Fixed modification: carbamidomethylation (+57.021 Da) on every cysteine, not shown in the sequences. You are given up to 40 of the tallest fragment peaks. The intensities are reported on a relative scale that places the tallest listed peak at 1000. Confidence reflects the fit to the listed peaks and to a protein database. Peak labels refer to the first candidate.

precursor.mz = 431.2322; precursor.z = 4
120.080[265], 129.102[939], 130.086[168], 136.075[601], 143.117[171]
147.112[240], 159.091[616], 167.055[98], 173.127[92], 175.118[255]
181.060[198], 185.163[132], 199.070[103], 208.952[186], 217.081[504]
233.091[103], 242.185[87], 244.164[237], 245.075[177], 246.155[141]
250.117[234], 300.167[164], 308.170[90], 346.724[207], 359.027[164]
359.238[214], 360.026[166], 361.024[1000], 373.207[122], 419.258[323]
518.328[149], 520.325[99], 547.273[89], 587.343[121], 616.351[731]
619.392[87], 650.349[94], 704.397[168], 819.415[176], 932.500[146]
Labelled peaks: [(129.102, "y1-H2O"), (136.075, "imm. Y"), (419.258, "y4"), (147.112, "y1"), (250.117, "a2"), (819.415, "y8"), (130.086, "y1-NH3"), (704.397, "y7"), (518.328, "y5"), (932.500, "y9"), (587.343, "y11++")]
Candidates: {"NYDGVLKIDGEVGSKK": "90%"}
Calculated monoisotopic mass: 1720.8996 Da | Error: +0.1 ppm | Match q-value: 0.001

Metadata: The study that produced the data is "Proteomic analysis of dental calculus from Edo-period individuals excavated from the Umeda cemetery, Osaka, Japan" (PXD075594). Sample details: organism: Homo sapiens; material: dental calculus (archaeological). Enzymatic digestion was performed using trypsin. Precursors were fragmented using HCD; instrument: Q Exactive Plus.